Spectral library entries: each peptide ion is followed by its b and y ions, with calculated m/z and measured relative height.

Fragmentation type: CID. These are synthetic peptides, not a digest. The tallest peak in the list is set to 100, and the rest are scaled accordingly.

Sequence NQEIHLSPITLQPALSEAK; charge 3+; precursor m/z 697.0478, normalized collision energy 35
- 218.150; 1 y2+
- 243.109; 2 b2+
- 311.651; 1 b5++
- 347.193; 2 y3+
- 358.203; 7 y7++
- 368.193; 1 b6++
- 372.151; 2 b3+
- 411.709; 2 b7++
- 422.232; 2 y8++
- 434.225; 5 y4+
- 460.235; 3 b8++
- 478.774; 3 y9++
- 485.235; 2 b4+
- 516.777; 6 b9++
- 529.298; 6 y10++
- 547.309; 2 y5+
- 567.301; 17 b10++
- 585.840; 1 y11++
- 618.346; 4 y6+
- 622.294; 2 b5+
- 623.843; 27 b11++
- 634.366; 10 y12++
- 677.882; 5 y13++
- 687.872; 74 b12++
- 715.398; 100 y7+
- 734.424; 2 y14++
- 735.378; 3 b6+
- 736.399; 5 b13++
- 771.917; 4 b14++
- 802.954; 2 y15++
- 822.410; 9 b7+
- 828.459; 5 b15++
- 843.457; 28 y8+
- 859.496; 3 y16++
- 871.975; 5 b16++
- 919.463; 39 b8+
- 924.017; 14 y17++
- 936.497; 5 b17++
- 956.541; 5 y9+
- 972.015; 3 b18++
- 988.047; 1 y18++
- 1032.547; 11 b9+
- 1057.589; 6 y10+
- 1133.595; 4 b10+
- 1170.673; 1 y11+
- 1246.679; 4 b11+
- 1267.726; 1 y12+

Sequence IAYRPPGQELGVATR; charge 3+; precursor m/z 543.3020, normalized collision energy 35
- 174.106; 1 y3++
- 175.119; 1 y1+
- 185.128; 8 b2+
- 223.640; 1 y4++
- 252.150; 1 y5++
- 276.167; 2 y2+
- 301.176; 1 b5++
- 308.692; 2 y6++
- 347.204; 7 y3+
- 348.192; 2 b3+
- 349.703; 1 b6++
- 373.214; 1 y7++
- 378.214; 1 b7++
- 437.243; 1 y8++
- 446.272; 6 y4+
- 503.294; 36 y5+
- 504.293; 14 b4+
- 514.280; 1 y10++
- 563.306; 31 b10++
- 591.817; 6 b11++
- 601.346; 1 b5+
- 616.378; 10 y6+
- 640.857; 6 y12++
- 641.351; 15 b12++
- 676.870; 2 b13++
- 698.398; 1 b6+
- 722.389; 100 y13++
- 727.394; 2 b14++
- 745.420; 5 y7+
- 755.420; 1 b7+
- 757.907; 28 y14++
- 873.479; 1 y8+
- 883.478; 2 b8+
- 930.500; 1 y9+
- 1012.521; 5 b9+
- 1027.553; 1 y10+
- 1124.606; 1 y11+
- 1125.605; 1 b10+
- 1182.627; 1 b11+
- 1280.707; 1 y12+

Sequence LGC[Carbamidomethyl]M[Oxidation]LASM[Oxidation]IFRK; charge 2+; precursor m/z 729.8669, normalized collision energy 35
- 303.214; 26 y2+
- 331.143; 23 b3+
- 399.221; 21 y6++
- 450.282; 51 y3+
- 478.179; 18 b4+
- 491.281; 13 y8++
- 563.366; 56 y4+
- 564.799; 30 y9++
- 591.263; 20 b5+
- 644.814; 100 y10++
- 656.814; 77 b11++
- 662.300; 38 b6+
- 673.325; 71 y11++
- 710.402; 38 y5+
- 749.332; 7 b7+
- 797.434; 87 y6+
- 868.471; 81 y7+
- 896.367; 12 b8+
- 981.555; 37 y8+
- 1009.452; 22 b9+
- 1128.590; 18 y9+
- 1156.520; 17 b10+
- 1288.621; 3 y10+
- 1312.621; 18 b11+

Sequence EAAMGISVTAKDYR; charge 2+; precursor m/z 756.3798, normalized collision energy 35
- 272.124; 3 b3+
- 338.182; 100 y2+
- 403.165; 1 b4+
- 453.209; 6 y3+
- 460.186; 3 b5+
- 470.248; 2 y8++
- 526.790; 1 y9++
- 530.279; 1 b11++
- 555.301; 8 y10++
- 573.270; 4 b6+
- 581.304; 6 y4+
- 620.821; 12 y11++
- 652.341; 9 y5+
- 656.340; 9 y12++
- 660.302; 2 b7+
- 669.324; 1 b13++
- 691.858; 4 y13++
- 759.371; 1 b8+
- 852.457; 15 y7+
- 860.418; 1 b9+
- 931.455; 1 b10+
- 939.489; 61 y8+
- 1052.573; 8 y9+
- 1059.550; 2 b11+
- 1109.595; 25 y10+
- 1174.577; 93 b12+
- 1240.635; 4 y11+
- 1311.673; 1 y12+
- 1337.641; 3 b13+
- 1382.710; 1 y13+